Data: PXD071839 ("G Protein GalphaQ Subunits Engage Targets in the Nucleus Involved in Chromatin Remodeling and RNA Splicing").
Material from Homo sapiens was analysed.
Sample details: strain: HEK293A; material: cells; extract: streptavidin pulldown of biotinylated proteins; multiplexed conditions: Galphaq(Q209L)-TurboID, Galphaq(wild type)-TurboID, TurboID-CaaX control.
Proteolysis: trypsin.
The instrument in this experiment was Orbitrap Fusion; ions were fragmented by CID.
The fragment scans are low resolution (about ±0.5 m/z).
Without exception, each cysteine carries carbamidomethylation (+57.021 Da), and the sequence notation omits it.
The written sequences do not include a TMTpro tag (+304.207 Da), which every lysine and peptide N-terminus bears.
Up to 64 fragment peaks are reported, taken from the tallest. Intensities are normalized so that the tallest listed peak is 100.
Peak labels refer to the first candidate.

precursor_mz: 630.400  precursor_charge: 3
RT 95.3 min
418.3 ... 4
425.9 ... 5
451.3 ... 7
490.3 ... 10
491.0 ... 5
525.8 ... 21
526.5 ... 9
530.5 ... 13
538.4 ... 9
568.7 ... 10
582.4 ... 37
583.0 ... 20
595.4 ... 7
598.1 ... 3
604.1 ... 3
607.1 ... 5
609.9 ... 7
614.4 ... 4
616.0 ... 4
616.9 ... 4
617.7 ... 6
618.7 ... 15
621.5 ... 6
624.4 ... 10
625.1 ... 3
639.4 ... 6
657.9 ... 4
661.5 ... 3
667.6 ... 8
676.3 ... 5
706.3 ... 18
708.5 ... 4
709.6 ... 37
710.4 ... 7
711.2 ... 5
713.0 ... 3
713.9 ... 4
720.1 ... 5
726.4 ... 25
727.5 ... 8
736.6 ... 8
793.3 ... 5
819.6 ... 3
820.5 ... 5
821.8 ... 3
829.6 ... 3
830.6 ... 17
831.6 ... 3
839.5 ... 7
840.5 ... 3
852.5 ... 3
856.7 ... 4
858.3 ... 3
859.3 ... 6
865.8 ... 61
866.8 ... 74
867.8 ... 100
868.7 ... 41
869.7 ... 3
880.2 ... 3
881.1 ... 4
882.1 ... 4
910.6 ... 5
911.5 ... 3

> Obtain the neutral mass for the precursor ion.
1888.178 Da. Working: subtract the proton mass 1.00728 from the m/z, then multiply by 3.

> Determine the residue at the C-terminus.
It is lysine (K).

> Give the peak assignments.
ion	m/z
b1	418.3
y1	451.3
b3++	490.3
b4++	525.8
y2	538.4
b5++	582.4
prec-H2O+++	624.4
y3	639.4
y4	726.4
y4 13C	727.5
y5	839.5
y5 13C	840.5
y6	910.6
y6 13C	911.5

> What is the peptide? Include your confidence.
{"LKEAISTSK": "99%"}

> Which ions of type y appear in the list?
y1, y2, y3, y4, y5 and y6.

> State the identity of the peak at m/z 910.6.
At m/z 910.6: y6, corresponding to the last 6 residues (AISTSK), charge 1+.

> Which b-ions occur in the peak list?
b1, b3, b4 and b5.